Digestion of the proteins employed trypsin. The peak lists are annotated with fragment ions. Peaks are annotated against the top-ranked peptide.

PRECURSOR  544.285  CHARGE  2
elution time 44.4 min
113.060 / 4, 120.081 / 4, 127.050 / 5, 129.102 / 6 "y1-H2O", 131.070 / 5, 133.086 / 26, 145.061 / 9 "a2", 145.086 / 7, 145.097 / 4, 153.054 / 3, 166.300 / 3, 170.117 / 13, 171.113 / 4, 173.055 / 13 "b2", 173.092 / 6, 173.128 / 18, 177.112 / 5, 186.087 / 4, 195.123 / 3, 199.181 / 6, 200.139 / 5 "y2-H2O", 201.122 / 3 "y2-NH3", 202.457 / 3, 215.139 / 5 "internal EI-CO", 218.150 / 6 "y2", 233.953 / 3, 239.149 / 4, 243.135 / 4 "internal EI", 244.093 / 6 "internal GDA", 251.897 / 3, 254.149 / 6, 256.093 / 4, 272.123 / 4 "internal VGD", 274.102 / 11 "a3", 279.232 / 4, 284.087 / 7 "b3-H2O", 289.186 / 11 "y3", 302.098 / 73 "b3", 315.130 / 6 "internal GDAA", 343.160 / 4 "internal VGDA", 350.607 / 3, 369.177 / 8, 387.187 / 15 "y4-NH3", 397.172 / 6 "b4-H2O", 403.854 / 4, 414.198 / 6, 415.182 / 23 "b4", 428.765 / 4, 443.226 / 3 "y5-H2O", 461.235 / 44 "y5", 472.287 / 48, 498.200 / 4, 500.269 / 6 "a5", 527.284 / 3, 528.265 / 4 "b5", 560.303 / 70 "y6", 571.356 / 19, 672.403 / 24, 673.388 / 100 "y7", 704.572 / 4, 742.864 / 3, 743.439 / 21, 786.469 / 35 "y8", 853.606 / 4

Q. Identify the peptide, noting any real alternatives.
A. N[Deamidated]GEIIVGDAAK
ID confidence: secure, 99%

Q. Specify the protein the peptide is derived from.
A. Chaperone protein DnaK (dnaK, P95829), residues 44 to 54.

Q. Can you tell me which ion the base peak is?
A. Assignment for m/z 673.388: y7, i.e. the last 7 residues (IVGDAAK), charge 1+.